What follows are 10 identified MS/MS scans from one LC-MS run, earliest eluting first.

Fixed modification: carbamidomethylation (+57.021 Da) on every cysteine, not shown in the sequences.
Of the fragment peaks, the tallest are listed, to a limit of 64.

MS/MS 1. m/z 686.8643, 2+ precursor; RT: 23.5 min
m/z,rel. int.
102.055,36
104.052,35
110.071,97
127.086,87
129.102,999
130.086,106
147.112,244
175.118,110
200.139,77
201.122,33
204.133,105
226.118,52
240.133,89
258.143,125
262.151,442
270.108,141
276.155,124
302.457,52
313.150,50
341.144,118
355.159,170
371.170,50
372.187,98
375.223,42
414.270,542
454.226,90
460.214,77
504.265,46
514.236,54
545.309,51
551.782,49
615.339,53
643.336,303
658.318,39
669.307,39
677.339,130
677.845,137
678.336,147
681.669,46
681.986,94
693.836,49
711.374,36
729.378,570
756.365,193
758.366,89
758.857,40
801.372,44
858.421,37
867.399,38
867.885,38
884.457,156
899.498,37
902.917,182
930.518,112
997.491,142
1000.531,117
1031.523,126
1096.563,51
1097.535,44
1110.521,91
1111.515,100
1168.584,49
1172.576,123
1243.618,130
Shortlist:
* KAGDTGIPQEVEK with an M+1 precursor (prob. 99%)
Mods: none
Residues the ladder does not order: G3-D4, T5-I7, P8-Q9
Identified fragments:
102.055	E immonium
129.102	y1-18
130.086	y1-17
147.112	y1
200.139	b2
240.133	b3-17
258.143	y2-18
276.155	y2
355.159	b4-17
372.187	b4
375.223	y3
454.226	internal PQEV
504.265	y4
643.336	b7
677.845	prec-17(2+)
729.378	y6
997.491	b10
1000.531	y9
1096.563	b11
1097.535	y10-18
1172.576	y11
1243.618	y12

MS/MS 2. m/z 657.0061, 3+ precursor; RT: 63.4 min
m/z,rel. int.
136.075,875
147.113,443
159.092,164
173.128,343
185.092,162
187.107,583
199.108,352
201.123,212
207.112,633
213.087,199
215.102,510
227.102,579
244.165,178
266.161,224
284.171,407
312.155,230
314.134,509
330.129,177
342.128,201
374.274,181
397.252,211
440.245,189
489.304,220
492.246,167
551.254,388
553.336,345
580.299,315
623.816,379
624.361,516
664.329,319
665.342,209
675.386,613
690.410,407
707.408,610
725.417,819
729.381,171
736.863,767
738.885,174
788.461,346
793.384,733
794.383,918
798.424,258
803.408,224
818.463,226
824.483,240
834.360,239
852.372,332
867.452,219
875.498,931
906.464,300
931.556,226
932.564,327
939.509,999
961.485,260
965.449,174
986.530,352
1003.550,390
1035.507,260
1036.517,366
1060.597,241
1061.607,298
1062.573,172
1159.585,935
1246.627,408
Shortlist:
* AYKEDASSLQSLWDKVK with an M+1 precursor (prob. 99%)
Mods: none
Residues the ladder does not order: A1-Y2, D5-S8, K15-V16
Identified fragments:
136.075	Y immonium
147.113	y1
159.092	W immonium
207.112	a2
374.274	y3
489.304	y4
492.246	b4
675.386	y5
738.885	y13(2+)
788.461	y6
803.408	y14(2+)
834.360	b8-18
852.372	b8
867.452	y15(2+)
875.498	y7
965.449	b9
986.530	y8-17
1003.550	y8

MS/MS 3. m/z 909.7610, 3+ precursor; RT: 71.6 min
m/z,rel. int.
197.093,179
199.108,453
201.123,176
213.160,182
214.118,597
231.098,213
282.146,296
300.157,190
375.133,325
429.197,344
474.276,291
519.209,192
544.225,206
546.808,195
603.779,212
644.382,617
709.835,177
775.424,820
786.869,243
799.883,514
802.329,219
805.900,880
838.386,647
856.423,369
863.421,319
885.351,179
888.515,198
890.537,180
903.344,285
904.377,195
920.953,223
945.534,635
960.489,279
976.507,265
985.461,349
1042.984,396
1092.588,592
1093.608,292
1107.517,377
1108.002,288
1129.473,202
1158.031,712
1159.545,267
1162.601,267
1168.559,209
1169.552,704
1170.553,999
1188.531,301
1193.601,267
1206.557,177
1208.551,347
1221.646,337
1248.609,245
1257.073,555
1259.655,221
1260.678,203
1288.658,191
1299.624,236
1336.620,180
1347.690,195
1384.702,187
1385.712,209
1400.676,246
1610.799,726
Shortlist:
* VNPTTEDEETPEYEFGIMGLGNKR with an M+1 precursor (prob. 99%)
Mods: none
Residues the ladder does not order: V1-N2, P11-E12, G19-L20, G21-R24
Identified fragments:
197.093	b2-17
199.108	internal PT
214.118	b2
231.098	internal TE
282.146	internal PTT-18
300.157	internal PTT
429.197	internal PTTE
474.276	y4
519.209	internal PEYE
544.225	internal PTTED
546.808	y10(2+)
644.382	y6
775.424	y7
805.900	y14(2+)
838.386	y22(3+)
856.423	y15(2+)
888.515	y8
920.953	y16(2+)
945.534	y9
985.461	y17(2+)
1042.984	y18(2+)
1092.588	y10
1107.517	y19(2+)
1158.031	y20(2+)
1208.551	y21(2+)
1221.646	y11
1257.073	y22(2+)
1384.702	y12
1385.712	y12 13C
1610.799	y14

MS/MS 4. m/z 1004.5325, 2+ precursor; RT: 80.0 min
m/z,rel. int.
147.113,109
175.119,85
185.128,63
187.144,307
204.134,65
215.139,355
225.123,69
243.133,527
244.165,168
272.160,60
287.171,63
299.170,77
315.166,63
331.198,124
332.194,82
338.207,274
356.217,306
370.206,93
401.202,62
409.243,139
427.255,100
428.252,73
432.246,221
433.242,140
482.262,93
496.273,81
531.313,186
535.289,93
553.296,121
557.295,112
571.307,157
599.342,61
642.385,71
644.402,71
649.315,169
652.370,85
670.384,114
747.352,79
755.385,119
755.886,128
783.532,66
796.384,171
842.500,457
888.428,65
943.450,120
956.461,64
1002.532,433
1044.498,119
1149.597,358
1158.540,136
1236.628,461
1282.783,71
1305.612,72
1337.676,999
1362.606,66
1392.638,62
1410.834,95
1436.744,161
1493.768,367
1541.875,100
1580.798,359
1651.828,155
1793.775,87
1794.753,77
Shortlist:
* ELLASGVTSFCPTLVTSPK with an M+1 precursor (prob. 99%)
Mods: only the fixed ones
Residues the ladder does not order: E1-L2, P12-T13
Identified fragments:
147.113	y1
185.128	internal LA
215.139	a2
225.123	b2-18
243.133	b2
244.165	y2
272.160	internal LAS
315.166	internal ASGV
331.198	y3
338.207	b3-18
356.217	b3
409.243	b4-18
427.255	b4
432.246	y4
496.273	b5-18
531.313	y5
553.296	b6-18
571.307	b6
599.342	internal PTLVTS
642.385	a7
644.402	y6
652.370	b7-18
670.384	b7
842.500	y8
1002.532	y9
1149.597	y10
1236.628	y11
1337.676	y12
1436.744	y13
1493.768	y14
1580.798	y15
1651.828	y16

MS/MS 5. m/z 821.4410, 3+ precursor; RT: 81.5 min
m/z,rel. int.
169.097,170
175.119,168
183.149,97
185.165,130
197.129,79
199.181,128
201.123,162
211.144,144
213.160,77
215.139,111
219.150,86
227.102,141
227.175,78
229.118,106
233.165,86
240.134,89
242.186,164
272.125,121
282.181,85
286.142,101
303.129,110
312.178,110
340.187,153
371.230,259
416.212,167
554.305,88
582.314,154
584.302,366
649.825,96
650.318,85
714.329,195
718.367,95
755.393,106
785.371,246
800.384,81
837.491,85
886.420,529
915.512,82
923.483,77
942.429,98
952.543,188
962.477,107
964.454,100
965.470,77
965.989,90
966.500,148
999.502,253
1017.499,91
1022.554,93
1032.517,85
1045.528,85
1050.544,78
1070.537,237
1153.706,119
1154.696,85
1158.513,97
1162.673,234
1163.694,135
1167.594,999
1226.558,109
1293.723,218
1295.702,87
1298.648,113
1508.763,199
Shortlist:
* LKEPELLEPLMPAITACLEHR with an M+2 precursor (prob. 99%)
Mods: only the fixed ones
Residues the ladder does not order: L1-K2, P4-E8, P9-L10, L18-E19
Identified fragments:
169.097	internal PA
175.119	y1
183.149	internal PL-28
197.129	internal IT-18
199.181	internal LL-28
211.144	internal PL
215.139	internal IT
227.102	internal EP
227.175	internal LL
242.186	b2
282.181	internal PAI
312.178	y2
340.187	internal PEL
371.230	b3
554.305	y4
582.314	internal PELLE
584.302	y10(2+)
649.825	y11(2+)
714.329	y5
785.371	y6
886.420	y7
923.483	y16-18(2+)
952.543	b8
999.502	y8
1045.528	y18(2+)
1070.537	y9
1162.673	b10
1167.594	y10
1293.723	b11
1298.648	y11
1508.763	y13

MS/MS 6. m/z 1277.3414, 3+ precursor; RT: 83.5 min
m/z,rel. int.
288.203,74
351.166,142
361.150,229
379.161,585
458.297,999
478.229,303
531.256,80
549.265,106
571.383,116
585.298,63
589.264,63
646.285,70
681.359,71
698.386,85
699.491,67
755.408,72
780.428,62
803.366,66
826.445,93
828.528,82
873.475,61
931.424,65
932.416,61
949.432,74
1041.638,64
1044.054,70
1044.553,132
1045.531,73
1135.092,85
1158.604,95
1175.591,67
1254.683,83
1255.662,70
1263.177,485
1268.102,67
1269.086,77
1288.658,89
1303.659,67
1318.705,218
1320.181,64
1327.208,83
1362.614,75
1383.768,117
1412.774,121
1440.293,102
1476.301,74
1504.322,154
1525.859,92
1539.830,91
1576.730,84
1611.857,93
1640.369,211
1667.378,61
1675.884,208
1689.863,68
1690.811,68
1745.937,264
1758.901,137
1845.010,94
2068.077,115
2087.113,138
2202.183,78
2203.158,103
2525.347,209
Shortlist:
* NTYVAGGSAGALLQPLLDNQVGYLNQENVEKIPLTK with an M+2 precursor (prob. 99%)
Mods: none
Residues the ladder does not order: N1-Y3, G7-S8, G10-A11, P15-D18, N19-Q20, G22-Y23, N25-E27, N28-V29, E30-K31, P33-K36
Identified fragments:
351.166	a3
361.150	b3-18
379.161	b3
458.297	y4
478.229	b4
531.256	b5-18
549.265	b5
571.383	y5
589.264	b6-17
646.285	b7-17
681.359	internal PLLDNQ
698.386	y12-17(2+)
803.366	b9-18
828.528	y7
873.475	y15(2+)
931.424	b11-18
932.416	b11-17
949.432	b11
1041.638	y9
1044.054	y18(2+)
1044.553	y18(2+) 13C
1175.591	b13
1254.683	y22-17(2+)
1263.177	y22(2+)
1303.659	b14
1318.705	y23-17(2+)
1327.208	y23(2+)
1383.768	y24(2+)
1412.774	y12
1440.293	y25(2+)
1504.322	y27(2+)
1525.859	y13
1539.830	y28(2+)
1611.857	y30(2+)
1640.369	y31(2+)
1667.378	y32-17(2+)
1675.884	y32(2+)
1745.937	y15
1845.010	y16
2087.113	y18
2525.347	y22

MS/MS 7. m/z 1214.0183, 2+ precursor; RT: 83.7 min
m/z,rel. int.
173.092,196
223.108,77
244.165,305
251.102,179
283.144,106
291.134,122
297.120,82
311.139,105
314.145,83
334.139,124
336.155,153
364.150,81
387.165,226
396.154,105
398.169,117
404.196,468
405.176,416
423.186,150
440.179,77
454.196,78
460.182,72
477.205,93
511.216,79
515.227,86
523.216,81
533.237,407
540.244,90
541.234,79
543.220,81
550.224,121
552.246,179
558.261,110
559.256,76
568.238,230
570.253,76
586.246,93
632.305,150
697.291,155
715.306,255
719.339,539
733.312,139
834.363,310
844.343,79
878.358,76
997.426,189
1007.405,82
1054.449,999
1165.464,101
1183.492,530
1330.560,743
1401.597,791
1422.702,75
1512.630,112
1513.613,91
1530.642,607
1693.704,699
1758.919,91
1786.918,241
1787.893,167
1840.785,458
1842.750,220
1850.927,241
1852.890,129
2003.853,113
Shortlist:
* TAYSYFYEAFEGYDSVECPK with an M+1 precursor (prob. 99%)
Mods: only the fixed ones
Residues the ladder does not order: T1-A2, P19-K20
Identified fragments:
173.092	b2
223.108	internal YS-28
244.165	y2
251.102	internal YS
283.144	internal YF-28
311.139	internal YF
334.139	internal FEG
336.155	b3
364.150	internal YEA
387.165	y3-17
398.169	internal SYF
404.196	y3
405.176	b4-18
423.186	b4
440.179	internal FYE
511.216	internal FYEA
515.227	y4-18
533.237	y4
568.238	b5-18
586.246	b5
632.305	y5
715.306	b6-18
719.339	y6
733.312	b6
834.363	y7
997.426	y8
1007.405	b8-18
1054.449	y9
1183.492	y10
1330.560	y11
1401.597	y12
1512.630	y13-18
1513.613	y13-17
1530.642	y13
1693.704	y14
1840.785	y15

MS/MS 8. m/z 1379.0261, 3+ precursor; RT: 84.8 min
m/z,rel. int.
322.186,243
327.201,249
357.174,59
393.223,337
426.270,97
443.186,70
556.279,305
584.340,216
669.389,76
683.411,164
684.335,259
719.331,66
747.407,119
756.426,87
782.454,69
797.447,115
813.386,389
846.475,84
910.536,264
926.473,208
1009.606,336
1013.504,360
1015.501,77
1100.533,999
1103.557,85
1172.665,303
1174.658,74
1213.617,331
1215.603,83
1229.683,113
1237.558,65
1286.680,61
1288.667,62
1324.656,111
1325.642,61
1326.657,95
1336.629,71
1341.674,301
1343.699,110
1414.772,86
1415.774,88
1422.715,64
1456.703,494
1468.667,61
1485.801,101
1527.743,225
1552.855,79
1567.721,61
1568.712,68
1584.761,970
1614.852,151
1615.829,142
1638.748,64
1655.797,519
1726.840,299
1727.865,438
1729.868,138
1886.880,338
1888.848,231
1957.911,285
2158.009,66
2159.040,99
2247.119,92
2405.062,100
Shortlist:
* NLVVKDQIVYGGGAAEISCSLACAAGADQISSLEQYAFR with an M+3 precursor (prob. 90%)
Mods: only the fixed ones
Residues the ladder does not order: N1-V3, K5-D6, G12-A14, S18-C19, S20-L21, F38-R39
Identified fragments:
322.186	y2
327.201	b3
357.174	internal DQI
393.223	y3
426.270	b4
556.279	y4
669.389	b6
684.335	y5
797.447	b7
813.386	y6
910.536	b8
926.473	y7
1009.606	b9
1013.504	y8
1100.533	y9
1172.665	b10
1213.617	y10
1229.683	b11
1324.656	y11-17
1341.674	y11
1414.772	b14
1415.774	b14 13C
1456.703	y12
1485.801	b15
1527.743	y13
1567.721	y14-17
1568.712	y14-17 13C
1584.761	y14
1614.852	b16
1655.797	y15
1726.840	y16
1886.880	y17
1957.911	y18
2158.009	y20
2405.062	y22

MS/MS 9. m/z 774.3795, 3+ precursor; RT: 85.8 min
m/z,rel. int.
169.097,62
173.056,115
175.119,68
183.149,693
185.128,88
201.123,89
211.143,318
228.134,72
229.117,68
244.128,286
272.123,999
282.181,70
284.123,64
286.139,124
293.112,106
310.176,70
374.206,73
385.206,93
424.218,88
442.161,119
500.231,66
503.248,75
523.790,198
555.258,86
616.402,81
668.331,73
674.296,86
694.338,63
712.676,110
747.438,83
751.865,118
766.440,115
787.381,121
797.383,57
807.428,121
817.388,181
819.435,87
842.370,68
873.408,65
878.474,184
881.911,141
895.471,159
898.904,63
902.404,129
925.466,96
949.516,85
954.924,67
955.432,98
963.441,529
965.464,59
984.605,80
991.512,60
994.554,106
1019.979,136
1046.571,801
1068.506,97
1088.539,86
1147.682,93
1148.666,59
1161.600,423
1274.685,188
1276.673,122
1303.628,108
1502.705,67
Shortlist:
* ALPIYEMAQNTYKELMNYK with an M+1 precursor (prob. 99%)
Mods: none
Residues the ladder does not order: A1-L2, A8-Q9, N10-T11, Y12-K13, E14-L15, Y18-K19
Identified fragments:
185.128	b2
282.181	b3
310.176	y2
374.206	internal PIY
424.218	y3
503.248	internal PIYE
555.258	y4
712.676	y17(3+)
751.865	y12(2+)
797.383	y6
817.388	y13(2+)
881.911	y14(2+)
954.924	y15-17(2+)
955.432	y15-17(2+) 13C
963.441	y15(2+)
1019.979	y16(2+)
1068.506	y17(2+)
1088.539	y8
1303.628	y10

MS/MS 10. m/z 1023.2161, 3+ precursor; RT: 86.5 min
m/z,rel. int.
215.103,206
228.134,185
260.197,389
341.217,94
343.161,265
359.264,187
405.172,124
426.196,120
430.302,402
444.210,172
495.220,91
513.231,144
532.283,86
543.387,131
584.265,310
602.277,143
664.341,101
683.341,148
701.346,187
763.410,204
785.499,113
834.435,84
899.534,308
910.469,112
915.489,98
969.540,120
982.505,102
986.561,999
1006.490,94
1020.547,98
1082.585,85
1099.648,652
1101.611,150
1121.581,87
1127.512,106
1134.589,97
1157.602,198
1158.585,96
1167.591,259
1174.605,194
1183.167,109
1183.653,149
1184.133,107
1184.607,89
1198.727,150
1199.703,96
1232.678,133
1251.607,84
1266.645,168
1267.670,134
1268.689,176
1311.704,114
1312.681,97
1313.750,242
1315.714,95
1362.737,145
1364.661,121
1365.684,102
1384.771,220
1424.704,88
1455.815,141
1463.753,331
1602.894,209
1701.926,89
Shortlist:
* DVQTSAVGQDLHLVFAADVLSNNQIAVLK with an M+2 precursor (prob. 99%)
Mods: none
Residues the ladder does not order: D1-V2, S5-A6, G8-H12, N23-Q24, L28-K29
Identified fragments:
215.103	b2
228.134	internal VQ
260.197	y2
343.161	b3
359.264	y3
426.196	b4-18
430.302	y4
444.210	b4
513.231	b5-18
543.387	y5
584.265	b6-18
602.277	b6
683.341	b7-18
701.346	b7
785.499	y7
899.534	y8
969.540	y9-17
986.561	y9
1099.648	y10
1183.167	y22(2+)
1198.727	y11
1232.678	y23(2+)
1251.607	b12
1311.704	y25(2+)
1313.750	y12
1364.661	b13
1384.771	y13
1455.815	y14
1463.753	b14
1602.894	y15
1701.926	y16

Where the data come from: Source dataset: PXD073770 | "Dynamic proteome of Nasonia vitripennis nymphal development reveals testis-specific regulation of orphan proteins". Source organism: Nasonia vitripennis. The peptides result from digestion with trypsin. Mass spectrometer used: Q Exactive HF.